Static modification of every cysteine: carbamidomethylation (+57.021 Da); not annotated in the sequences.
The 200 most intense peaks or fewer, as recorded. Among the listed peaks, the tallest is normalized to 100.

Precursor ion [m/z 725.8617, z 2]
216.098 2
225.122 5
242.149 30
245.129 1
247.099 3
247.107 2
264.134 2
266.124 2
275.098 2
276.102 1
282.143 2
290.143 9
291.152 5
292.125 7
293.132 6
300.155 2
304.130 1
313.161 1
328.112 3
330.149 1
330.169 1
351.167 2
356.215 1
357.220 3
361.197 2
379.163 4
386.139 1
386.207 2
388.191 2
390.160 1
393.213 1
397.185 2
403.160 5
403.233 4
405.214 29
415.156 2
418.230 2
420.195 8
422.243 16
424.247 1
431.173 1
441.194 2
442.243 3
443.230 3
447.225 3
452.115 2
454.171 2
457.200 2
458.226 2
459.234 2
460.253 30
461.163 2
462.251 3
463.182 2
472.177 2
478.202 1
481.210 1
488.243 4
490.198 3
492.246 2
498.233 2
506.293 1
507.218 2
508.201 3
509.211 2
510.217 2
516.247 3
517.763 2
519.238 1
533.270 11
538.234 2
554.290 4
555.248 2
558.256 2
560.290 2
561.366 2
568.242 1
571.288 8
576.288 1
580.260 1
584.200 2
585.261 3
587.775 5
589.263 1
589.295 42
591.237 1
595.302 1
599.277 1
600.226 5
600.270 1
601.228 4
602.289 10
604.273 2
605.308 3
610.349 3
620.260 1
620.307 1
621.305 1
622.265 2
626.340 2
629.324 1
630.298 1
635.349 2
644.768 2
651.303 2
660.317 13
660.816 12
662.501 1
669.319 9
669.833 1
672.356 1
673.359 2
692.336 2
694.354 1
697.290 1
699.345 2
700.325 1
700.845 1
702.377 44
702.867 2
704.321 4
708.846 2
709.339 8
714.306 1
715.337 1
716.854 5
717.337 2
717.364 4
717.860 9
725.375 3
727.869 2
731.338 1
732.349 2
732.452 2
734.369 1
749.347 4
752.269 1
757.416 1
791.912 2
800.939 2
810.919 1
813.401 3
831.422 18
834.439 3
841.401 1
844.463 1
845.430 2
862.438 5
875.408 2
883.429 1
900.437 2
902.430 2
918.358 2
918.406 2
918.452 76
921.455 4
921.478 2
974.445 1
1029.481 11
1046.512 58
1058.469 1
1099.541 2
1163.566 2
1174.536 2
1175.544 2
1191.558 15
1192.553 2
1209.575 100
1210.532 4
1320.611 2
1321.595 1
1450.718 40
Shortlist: {"LQYQSEIEGIDR": "99%"}
Bonds covered: 10 of 11
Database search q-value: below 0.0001
Protein match: Membrane fusion protein (MFP) family protein (rsaE, A0A0H3C6E1)
Residues: 168-179
Taxon: Caulobacter vibrioides
Measured neutral mass: 1449.709 Da
Labelled peaks: 290.14 [y2], 403.23 [y3], 460.25 [y4], 589.30 [y5], 702.38 [y6], 831.42 [y7], 918.45 [y8], 1046.51 [y9], 1209.58 [y10], 669.32 [y11++], 242.15 [b2], 405.21 [b3], 533.27 [b4], 620.31 [b5], 749.35 [b6], 862.44 [b7], 386.21 [y3-NH3], 442.24 [y4-H2O], 443.23 [y4-NH3], 571.29 [y5-H2O], 813.40 [y7-H2O], 900.44 [y8-H2O], 1029.48 [y9-NH3], 1191.56 [y10-H2O], 1320.61 [y11-NH3], 660.32 [y11-H2O++], 225.12 [b2-NH3], 388.19 [b3-NH3], 516.25 [b4-NH3], 602.29 [b5-H2O], 731.34 [b6-H2O], 974.45 [b8-NH3], 834.44 [a7], 716.85 [p-H2O++], 1450.72 [p], 216.10 [int(QS)], 282.14 [int(IEG-H2O)], 300.16 [int(IEG)], 330.17 [int(SEI)], 379.16 [int(YQS)], 458.23 [int(QSEI)], 507.22 [int(QYQS)], 508.20 [int(YQSE)], 660.82 [y11-H2O++ M+1], 1192.55 [y10-H2O M+1]

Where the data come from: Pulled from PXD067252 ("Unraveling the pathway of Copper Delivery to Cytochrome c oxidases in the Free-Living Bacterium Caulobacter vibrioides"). Sampled organism(s): Caulobacter vibrioides NA1000. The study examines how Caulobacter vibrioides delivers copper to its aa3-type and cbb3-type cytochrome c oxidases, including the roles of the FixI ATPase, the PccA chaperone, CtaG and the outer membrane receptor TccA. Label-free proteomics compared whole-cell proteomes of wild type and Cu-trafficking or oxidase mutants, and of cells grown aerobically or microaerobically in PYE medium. The proteins were cleaved with trypsin. What were the spectra measured on? timsTOF Pro.